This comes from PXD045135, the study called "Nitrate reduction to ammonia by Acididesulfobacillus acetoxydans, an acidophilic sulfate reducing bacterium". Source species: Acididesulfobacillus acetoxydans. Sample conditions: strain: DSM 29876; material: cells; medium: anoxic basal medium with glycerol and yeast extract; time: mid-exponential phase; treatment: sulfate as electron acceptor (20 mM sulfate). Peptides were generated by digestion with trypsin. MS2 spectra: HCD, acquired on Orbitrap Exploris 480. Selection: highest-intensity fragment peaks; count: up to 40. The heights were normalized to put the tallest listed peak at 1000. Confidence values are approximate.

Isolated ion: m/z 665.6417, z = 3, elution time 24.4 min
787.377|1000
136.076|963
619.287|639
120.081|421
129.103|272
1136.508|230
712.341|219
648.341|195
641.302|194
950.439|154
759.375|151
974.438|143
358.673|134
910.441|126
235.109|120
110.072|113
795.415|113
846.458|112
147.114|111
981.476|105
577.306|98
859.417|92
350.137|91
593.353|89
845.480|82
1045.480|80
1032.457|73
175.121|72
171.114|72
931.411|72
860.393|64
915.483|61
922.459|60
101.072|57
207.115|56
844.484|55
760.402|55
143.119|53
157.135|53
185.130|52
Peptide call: RFEADPAYADFATM[Oxidation]M[Oxidation]VK [very strong, 99%]
Molecular formula: C88H131N21O28S2
Mass error: +6.0 ppm
Protein: Formate--tetrahydrofolate ligase (fhs, A0A8S0VVP6)
Neutral mass: 1993.903 Da
Residues whose order the peaks leave open: R1-D5, T13-V16
Peak labels: 120.081 -> Imm-F, 129.103 -> y1-H2O, 136.076 -> Imm-Y, 147.114 -> y1, 207.115 -> AY-CO internal, 235.109 -> AY internal, 350.137 -> YAD internal, 358.673 -> b6++, 577.306 -> y5-CH4SO, 619.287 -> b5, 641.302 -> y5, 648.341 -> y6-CH4SO, 712.341 -> y6, 787.377 -> b7, 795.415 -> y7-CH4SO, 859.417 -> y7, 910.441 -> y8-CH4SO, 950.439 -> b8, 974.438 -> y8, 981.476 -> y9-CH4SO, 1045.480 -> y9, 1136.508 -> b10